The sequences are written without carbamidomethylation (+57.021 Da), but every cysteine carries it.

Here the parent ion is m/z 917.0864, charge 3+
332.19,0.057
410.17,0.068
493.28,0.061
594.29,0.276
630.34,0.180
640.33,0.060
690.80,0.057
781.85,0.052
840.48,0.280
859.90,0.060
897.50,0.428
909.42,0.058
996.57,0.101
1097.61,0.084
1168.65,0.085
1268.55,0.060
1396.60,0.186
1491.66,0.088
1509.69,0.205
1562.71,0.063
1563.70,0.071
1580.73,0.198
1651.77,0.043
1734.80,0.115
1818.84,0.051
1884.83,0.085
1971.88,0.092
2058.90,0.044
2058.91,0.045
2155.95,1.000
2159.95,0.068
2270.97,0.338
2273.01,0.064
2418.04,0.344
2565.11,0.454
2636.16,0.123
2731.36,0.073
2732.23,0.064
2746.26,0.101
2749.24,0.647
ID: IAFFDPSSFGNGEQECGVRPMFEK
Chance of being right: 90%
PTMs: only the fixed ones | Chemical formula: C122H177N31O38S2 | Monoisotopic mass: 2748.2312 Da | Precursor error: +2.2 ppm | Intensity explained: 57% | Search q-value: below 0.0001 | Precursor neutral mass: 2748.237 Da | Residues the ladder does not order: F9-G12, E13-K24
Peaks accounted for:
332.19,0.057 = b3+
410.17,0.068 = int. FFD
493.28,0.061 = n/a
594.29,0.276 = b5+
630.34,0.180 = n/a
640.33,0.060 = n/a
690.80,0.057 = n/a
781.85,0.052 = n/a
840.48,0.280 = n/a
859.90,0.060 = n/a
897.50,0.428 = n/a
909.42,0.058 = n/a
996.57,0.101 = n/a
1097.61,0.084 = n/a
1168.65,0.085 = n/a
1268.55,0.060 = n/a
1396.60,0.186 = n/a
1491.66,0.088 = y12-H2O+
1509.69,0.205 = y12+
1562.71,0.063 = n/a
1563.70,0.071 = n/a
1580.73,0.198 = n/a
1651.77,0.043 = n/a
1734.80,0.115 = n/a
1818.84,0.051 = n/a
1884.83,0.085 = y16+
1971.88,0.092 = n/a
2058.90,0.044 = y18+
2058.91,0.045 = n/a
2155.95,1.000 = y19+
2159.95,0.068 = n/a
2270.97,0.338 = y20+
2273.01,0.064 = n/a
2418.04,0.344 = y21+
2565.11,0.454 = y22+
2636.16,0.123 = y23+
2731.36,0.073 = n/a
2732.23,0.064 = n/a
2746.26,0.101 = n/a
2749.24,0.647 = prec+

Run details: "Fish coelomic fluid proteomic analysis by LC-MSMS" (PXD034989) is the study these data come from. Enzyme used for proteolysis: trypsin. Acquisition was done on timsTOF Pro.